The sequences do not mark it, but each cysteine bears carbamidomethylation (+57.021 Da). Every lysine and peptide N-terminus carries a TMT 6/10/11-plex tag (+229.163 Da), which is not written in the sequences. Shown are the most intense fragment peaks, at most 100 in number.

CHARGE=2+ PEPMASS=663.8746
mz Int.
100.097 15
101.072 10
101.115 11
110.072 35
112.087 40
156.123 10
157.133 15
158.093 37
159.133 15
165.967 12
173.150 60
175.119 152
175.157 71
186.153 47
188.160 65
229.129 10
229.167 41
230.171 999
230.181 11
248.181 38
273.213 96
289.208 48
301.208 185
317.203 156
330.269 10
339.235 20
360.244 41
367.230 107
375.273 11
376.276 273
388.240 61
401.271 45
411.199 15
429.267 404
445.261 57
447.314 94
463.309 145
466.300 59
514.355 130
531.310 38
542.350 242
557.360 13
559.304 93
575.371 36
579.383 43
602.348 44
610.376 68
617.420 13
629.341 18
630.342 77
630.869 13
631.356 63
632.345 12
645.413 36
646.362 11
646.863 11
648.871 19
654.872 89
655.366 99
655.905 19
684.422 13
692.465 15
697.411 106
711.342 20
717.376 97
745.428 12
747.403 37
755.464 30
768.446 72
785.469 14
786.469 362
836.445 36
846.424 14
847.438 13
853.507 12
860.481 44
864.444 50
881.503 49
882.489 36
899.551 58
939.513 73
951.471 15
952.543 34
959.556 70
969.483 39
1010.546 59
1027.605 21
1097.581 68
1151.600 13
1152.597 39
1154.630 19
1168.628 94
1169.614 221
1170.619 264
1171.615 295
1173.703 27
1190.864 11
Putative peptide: SAGNASFSK (confidence 99%)
Modifications: only the fixed ones; Elemental formula: C52[13C]8H97N13[15N]2O18; Calculated mass: 1325.7345 Da; Bonds covered: 8 of 8; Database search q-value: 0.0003; Protein: Sap30-like (SAP30L, I3K696); Position in protein: 36-44; Species: Oreochromis niloticus
Assignments: 230.171 = intact tag, 376.276 = y1, 317.203 = b1, 463.309 = y2, 697.411 = y4, 655.366 = p-NH3²⁺, 717.376 = b6, 559.304 = b4, 654.872 = p-H2O²⁺, 630.342 = b5, 939.513 = y7, 768.446 = y5, 610.376 = y3, 388.240 = b2, 1010.546 = y8, 445.261 = b3, 864.444 = b7, 289.208 = a1, 602.348 = a5, 360.244 = a2, 531.310 = a4, 882.489 = y6, 836.445 = a7, 951.471 = b8

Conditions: Derived from Oreochromis niloticus niloticus. Sample conditions: fraction: 5. The peptides result from digestion with trypsin. Acquisition details: instrument Q Exactive, fragmentation HCD.